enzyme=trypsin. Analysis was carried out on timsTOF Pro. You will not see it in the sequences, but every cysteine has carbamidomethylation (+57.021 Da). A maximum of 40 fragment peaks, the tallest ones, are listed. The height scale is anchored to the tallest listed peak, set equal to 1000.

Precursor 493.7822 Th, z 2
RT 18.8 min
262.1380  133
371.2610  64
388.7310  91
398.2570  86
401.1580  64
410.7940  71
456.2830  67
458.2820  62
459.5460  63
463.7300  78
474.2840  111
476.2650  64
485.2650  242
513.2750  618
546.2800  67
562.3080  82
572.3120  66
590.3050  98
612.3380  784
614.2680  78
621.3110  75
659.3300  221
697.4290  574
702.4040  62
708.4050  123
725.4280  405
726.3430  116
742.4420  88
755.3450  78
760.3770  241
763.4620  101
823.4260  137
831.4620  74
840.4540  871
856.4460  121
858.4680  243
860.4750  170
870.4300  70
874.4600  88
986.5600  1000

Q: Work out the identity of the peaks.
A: {"y2": 262.1380, "b3": 398.2570, "y4-H2O": 456.2830, "y4": 474.2840, "prec-NH3++": 485.2650, "b4": 513.2750, "b5": 612.3380, "a6": 697.4290, "y6": 702.4040, "b6-NH3": 708.4050, "b6": 725.4280, "b7-NH3": 823.4260, "b7": 840.4540, "prec": 986.5600}

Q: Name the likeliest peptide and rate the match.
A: RQLDVLDK, secure, 99%

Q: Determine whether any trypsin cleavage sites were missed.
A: 1 left uncut: after R1.

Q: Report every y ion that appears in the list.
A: y2, y4 and y6.